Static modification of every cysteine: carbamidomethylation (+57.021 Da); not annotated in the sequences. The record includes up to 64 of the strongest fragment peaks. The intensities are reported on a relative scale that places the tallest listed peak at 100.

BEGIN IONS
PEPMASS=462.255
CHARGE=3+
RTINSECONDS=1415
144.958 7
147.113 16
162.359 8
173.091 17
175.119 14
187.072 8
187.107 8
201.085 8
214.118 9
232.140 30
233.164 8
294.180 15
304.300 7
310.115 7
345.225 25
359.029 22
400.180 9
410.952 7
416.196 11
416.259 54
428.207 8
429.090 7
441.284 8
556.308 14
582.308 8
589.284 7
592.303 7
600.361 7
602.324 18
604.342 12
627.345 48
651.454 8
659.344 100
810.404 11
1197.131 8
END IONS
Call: KVNVDAVGGEALGR, probability 0.99
Calculated mass: 1383.7470 Da
Bonds covered: 9 of 13
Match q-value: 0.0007
Stretches of unproven order: K1-V4, G9-E10
Explained peaks: 173.091 internal-EA-28, 175.119 y1, 187.072 internal-DA, 201.085 internal-EA, 214.118 internal-VN, 232.140 y2, 345.225 y3, 400.180 internal-NVDA, 416.259 y4, 441.284 b4, 556.308 b5, 602.324 y6, 627.345 b6, 659.344 y7

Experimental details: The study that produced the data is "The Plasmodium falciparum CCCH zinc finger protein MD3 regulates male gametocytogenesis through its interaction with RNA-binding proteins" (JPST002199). Sample conditions: organism: Plasmodium falciparum. The enzyme used for digestion was trypsin. Fragmentation was done with HCD.